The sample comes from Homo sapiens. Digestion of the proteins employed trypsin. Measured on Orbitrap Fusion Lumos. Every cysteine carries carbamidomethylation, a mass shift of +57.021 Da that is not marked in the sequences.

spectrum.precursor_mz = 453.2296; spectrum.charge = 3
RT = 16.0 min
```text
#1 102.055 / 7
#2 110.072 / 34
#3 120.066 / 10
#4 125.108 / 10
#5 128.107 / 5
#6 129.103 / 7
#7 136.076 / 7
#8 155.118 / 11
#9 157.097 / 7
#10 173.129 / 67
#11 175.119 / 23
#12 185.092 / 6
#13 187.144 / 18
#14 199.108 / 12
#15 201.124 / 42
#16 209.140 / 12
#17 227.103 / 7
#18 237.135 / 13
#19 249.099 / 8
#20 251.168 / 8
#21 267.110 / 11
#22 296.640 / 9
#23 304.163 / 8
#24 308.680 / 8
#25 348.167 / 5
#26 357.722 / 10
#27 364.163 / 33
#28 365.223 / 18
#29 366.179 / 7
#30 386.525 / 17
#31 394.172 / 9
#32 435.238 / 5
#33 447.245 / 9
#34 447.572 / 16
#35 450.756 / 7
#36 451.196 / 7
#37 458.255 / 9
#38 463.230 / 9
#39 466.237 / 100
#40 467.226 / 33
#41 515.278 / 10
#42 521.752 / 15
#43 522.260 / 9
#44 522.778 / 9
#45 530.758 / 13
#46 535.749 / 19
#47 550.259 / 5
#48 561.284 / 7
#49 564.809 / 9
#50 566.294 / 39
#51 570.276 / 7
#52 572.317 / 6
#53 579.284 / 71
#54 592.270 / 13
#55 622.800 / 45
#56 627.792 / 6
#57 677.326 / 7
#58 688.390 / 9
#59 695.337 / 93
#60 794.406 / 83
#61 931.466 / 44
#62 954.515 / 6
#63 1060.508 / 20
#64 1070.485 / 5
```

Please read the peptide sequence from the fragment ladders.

Charge 3+ and m/z 453.2296 put the neutral mass of the precursor at 1356.667 Da.

y ladder from the C-terminus, baseline water + proton = 19.018:
y1 175.119: +156.101 = R
y2 304.163: +129.044 = E
y3 467.226: +163.063 = Y
y4 566.294: +99.068 = V
y5 695.337: +129.043 = E
y6 794.406: +99.069 = V
y7 931.466: +137.060 = H
y8 1060.508: +129.042 = E
Subtracting the last y ion from MH+: 297.17 = a gap, left open

Result: (297.17 Da)EHVEVYER, incomplete where a mass is shown.

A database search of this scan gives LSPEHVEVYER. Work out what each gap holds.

- LSP: calculated 297.169, observed 297.17
Calculated mass 1356.667 Da; observed 1356.667 Da.

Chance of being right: 99%
Ions assigned: 466.237 -> y7²⁺, 695.337 -> y5, 794.406 -> y6, 579.284 -> y9²⁺, 173.129 -> a2, 622.800 -> y10²⁺, 931.466 -> y7, 201.124 -> b2, 566.294 -> y4, 110.072 -> imm. H, 364.163 -> PEH internal, 467.226 -> y3, 175.119 -> y1, 1060.508 -> y8, 386.525 -> y9³⁺, 521.752 -> y8-H2O²⁺, 592.270 -> PEHVE internal, 530.758 -> y8²⁺, 237.135 -> HV internal, 209.140 -> HV-CO internal, 199.108 -> PE-CO internal, 267.110 -> EH internal, 463.230 -> PEHV internal, 249.099 -> EH-H2O internal, 304.163 -> y2, 677.326 -> y5-H2O, 227.103 -> PE internal, 102.055 -> imm. E, 570.276 -> y9-H2O²⁺, 136.076 -> imm. Y, 366.179 -> EHV internal, 157.097 -> SP-CO internal, 451.196 -> SPEH internal, 185.092 -> SP internal, 348.167 -> EHV-H2O internal